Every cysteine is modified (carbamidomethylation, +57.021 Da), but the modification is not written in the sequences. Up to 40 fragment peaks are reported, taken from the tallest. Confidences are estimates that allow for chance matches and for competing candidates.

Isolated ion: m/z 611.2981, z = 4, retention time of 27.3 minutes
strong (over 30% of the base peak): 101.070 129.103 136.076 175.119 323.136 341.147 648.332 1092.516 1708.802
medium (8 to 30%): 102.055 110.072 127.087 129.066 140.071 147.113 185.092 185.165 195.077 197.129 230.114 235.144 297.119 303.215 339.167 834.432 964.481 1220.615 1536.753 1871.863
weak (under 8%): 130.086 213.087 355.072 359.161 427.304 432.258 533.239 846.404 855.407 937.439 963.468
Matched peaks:
- y1 +R, 175.12
- y2 +K, 303.22
- y3 +E, 432.26
- y5 +SE, 648.33
- y7 +SV, 834.43
- y8 +E, 963.47
- y9 +E, 1092.52
- y10 +K, 1220.62
- y13 +TNT, 1536.75
- y15 +GD, 1708.80
- y16 +Y, 1871.86
- b3 +ETQ, 359.16
- b2-H2O, 213.09
- b3-H2O, 341.15
- a1, 102.06
- internal-TQ, 230.11
- immonium Q, 101.07
- immonium Y, 136.08
Likeliest peptide: ETQIVYGDTNTKEESVSEEKR (very high, 99%)
Elemental formula: C101H164N28O42; Calculated mass: 2441.1558 Da; Bonds covered: 12 of 20; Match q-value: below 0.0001; Order taken from the database: E1-Q3, I4-V5, G7-D8, T9-T11, S15-V16, S17-E18

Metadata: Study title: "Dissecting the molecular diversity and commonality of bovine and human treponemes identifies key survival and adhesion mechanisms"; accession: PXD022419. Proteins were proteolysed with trypsin. Instrument for these spectra: Q Exactive.